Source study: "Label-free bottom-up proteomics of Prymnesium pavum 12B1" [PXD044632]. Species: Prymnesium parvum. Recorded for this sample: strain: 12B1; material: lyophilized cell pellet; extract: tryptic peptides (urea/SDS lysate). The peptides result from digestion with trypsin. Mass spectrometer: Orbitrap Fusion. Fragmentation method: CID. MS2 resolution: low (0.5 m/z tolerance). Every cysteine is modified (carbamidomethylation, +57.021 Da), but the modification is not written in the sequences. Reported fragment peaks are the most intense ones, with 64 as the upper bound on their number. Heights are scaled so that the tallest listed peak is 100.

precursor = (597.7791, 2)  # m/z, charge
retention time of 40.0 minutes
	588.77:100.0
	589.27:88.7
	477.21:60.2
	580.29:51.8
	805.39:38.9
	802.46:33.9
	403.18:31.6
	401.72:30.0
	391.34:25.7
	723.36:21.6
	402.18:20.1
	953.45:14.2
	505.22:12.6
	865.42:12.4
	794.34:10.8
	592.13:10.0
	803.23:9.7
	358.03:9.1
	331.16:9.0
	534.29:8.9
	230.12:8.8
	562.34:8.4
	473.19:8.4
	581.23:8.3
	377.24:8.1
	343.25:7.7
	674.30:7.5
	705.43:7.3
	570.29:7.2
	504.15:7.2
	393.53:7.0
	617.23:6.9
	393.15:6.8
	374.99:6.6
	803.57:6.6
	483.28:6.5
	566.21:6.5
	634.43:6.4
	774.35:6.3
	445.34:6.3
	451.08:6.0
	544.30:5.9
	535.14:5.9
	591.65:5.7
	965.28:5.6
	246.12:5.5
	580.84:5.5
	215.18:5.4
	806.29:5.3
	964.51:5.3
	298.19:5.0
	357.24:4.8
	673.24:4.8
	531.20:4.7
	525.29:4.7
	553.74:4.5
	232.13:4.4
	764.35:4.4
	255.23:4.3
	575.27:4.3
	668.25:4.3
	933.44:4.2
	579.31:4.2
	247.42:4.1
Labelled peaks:
y2+	246.12
y3+	377.24
y4+	505.22
y5+	634.43
y6+	705.43
y7+	802.46
y7++	401.72
b2+	230.12
b3+	393.15
y5-NH3+	617.23
b4-NH3+	473.19
b5-NH3+	544.30
b6-NH3+	673.24
precursor-H2O++	588.77
Possible peptides:
1) QTYPAEQMAR (prob. 0.99)
PTMs: none
Formula: C50H79N15O17S
Precursor error: -5.2 ppm
Matched intensity: 28%
Bonds covered: 7 of 9
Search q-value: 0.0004
Observed mass: 1193.544 Da
Order taken from the database: Q1-T2, A9-R10